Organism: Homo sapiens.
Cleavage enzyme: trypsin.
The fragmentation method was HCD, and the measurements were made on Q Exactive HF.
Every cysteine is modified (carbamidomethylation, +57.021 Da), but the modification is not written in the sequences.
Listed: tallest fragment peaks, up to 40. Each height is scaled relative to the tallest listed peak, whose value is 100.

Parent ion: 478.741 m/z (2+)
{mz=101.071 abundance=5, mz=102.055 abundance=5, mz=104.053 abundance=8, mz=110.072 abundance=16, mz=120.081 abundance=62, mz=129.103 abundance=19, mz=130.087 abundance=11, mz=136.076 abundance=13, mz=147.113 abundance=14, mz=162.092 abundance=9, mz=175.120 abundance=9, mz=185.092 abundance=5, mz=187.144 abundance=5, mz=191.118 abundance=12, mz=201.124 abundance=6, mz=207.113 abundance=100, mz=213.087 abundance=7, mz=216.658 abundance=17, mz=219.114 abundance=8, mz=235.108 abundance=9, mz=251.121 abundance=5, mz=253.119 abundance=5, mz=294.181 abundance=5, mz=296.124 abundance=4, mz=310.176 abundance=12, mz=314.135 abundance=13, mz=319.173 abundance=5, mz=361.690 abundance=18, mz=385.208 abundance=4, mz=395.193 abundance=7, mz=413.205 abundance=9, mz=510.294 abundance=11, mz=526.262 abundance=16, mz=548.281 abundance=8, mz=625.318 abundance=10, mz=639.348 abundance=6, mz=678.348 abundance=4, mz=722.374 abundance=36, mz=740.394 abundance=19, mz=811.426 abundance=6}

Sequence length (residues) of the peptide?
Length: 8 residues.

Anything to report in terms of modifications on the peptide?
No reportable modification.

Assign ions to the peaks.
F immonium 120.081, y1-H2O+ 129.103, y1-NH3+ 130.087, Y immonium 136.076, y1+ 147.113, internal PD-CO 185.092, internal TV 201.124, a2+ 207.113, internal PD 213.087, b2+ 235.108, internal PDT-H2O 296.124, y2+ 310.176, internal PDT 314.135, y6++ 361.690, internal PDTV 413.205, y4+ 510.294, y5+ 625.318, y6+ 722.374

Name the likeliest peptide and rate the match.
SFPDTVYK
Est. probability: 99%

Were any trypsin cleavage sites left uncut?
No, none.

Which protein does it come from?
Dihydropyrimidinase-related protein 5 (DPYSL5, Q9BPU6), residues 466 to 473.

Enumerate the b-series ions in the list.
b2.